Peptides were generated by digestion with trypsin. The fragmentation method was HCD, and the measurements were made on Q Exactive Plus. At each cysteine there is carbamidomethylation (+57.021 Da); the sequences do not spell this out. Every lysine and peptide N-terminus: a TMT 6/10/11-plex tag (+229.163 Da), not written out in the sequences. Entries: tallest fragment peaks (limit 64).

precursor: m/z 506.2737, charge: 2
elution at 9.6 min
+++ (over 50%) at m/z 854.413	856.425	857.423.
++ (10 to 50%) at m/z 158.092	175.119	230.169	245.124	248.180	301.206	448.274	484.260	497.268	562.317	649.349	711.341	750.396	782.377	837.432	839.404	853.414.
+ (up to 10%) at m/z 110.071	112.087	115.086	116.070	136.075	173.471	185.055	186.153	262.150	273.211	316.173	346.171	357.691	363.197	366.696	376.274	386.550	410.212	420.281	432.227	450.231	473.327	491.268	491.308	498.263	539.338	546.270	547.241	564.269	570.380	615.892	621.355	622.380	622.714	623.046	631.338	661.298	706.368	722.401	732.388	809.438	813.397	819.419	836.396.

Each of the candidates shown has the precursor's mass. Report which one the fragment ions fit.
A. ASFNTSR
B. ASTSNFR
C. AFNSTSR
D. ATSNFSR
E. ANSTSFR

AFNSTSR, labeled C.

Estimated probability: 0.99
Explained peaks:
Imm-R-NH3	112.087
y(1)-NH3	158.092
y(1)	175.119
whole tag	230.169
y(2)-NH3	245.124
y(2)	262.150
a(1)	273.211
b(1)	301.206
y(3)-NH3	346.171
y(3)	363.197
a(2)	420.281
b(2)	448.274
y(4)	450.231
prec-H2O++	497.268
y(5)-NH3	547.241
b(3)	562.317
y(5)	564.269
a(4)	621.355
b(4)-H2O	631.338
b(4)	649.349
y(6)	711.341
a(5)	722.401
b(5)-H2O	732.388
b(5)	750.396
a(6)	809.438
b(6)-H2O	819.419
b(6)	837.432